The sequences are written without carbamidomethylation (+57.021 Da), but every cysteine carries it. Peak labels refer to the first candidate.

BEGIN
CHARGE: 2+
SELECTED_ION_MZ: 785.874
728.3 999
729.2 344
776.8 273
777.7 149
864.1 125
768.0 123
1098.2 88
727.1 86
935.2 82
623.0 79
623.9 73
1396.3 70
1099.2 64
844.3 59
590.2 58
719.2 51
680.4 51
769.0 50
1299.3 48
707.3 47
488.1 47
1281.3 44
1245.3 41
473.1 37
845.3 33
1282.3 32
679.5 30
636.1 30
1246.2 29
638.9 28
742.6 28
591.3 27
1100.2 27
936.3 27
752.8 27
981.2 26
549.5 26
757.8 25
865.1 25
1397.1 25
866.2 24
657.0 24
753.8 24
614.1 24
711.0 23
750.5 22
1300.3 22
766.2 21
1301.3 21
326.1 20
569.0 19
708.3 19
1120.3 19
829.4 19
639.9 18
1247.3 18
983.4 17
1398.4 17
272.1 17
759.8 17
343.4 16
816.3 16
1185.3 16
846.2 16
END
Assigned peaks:
mz,ion
590.2,y5
727.1,y6 +H
864.1,y7 +H
935.2,y8 +A
1098.2,y9 +Y
549.5,y9++
1245.3,y10 +F
728.3,y12++ +PI
473.1,b4
636.1,b5 +Y
707.3,b6 +A
844.3,b7 +H
981.2,b8 +H
1281.3,b11 +SNV
1396.3,b12 +D
776.8,parent-H2O++
591.3,y5 M+1
708.3,b6 M+1
845.3,b7 M+1
865.1,y7 M+1
936.3,y8 M+1
1099.2,y9 M+1
1246.2,y10 M+1
1282.3,b11 M+1
1397.1,b12 M+1
Interpretation: DPIFYAHHSNVDR - almost certain, 99%
Elemental formula: C70H99N21O21
Explained intensity: 59%
Cleavages seen: 9 of 12

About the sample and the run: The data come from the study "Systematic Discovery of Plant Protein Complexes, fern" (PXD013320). The sample was obtained from Ceratopteris richardii. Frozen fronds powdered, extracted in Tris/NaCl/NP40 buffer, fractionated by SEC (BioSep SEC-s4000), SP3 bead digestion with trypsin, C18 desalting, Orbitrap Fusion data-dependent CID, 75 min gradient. Sample details: run type: fraction series; material: frond extract; extract: native extract, size exclusion chromatography. The digestion used trypsin. These spectra were measured on Orbitrap Fusion. Fragment m/z values are accurate only to about 0.5.